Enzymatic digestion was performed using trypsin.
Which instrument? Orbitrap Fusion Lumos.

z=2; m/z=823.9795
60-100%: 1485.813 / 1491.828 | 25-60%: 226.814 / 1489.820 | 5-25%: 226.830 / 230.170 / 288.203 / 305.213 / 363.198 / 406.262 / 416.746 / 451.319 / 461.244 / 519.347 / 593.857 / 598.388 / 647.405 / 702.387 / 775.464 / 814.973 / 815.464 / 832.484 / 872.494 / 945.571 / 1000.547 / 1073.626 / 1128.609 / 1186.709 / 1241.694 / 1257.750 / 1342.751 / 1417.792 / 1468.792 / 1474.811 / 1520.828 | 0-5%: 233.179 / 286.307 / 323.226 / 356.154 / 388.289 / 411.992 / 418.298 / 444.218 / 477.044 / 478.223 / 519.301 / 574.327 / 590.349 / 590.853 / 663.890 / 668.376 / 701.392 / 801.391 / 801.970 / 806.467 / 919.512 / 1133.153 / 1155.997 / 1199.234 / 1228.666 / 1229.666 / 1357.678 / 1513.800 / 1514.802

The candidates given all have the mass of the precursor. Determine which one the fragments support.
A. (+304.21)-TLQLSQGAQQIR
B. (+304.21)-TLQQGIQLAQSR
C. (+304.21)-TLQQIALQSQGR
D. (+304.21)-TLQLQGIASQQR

B fits best.

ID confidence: 99%
Matched peaks:
mz,ion
305.21,intact tag
406.26,b1
444.22,y4-NH3
461.24,y4
519.35,b2
574.33,y5
647.41,b3
702.39,y6
775.46,b4
814.97,precursor-H2O++
815.46,y7
832.48,b5
872.49,y8
945.57,b6
1000.55,y9
1073.63,b7
1128.61,y10
1186.71,b8
1241.69,y11
1257.75,b9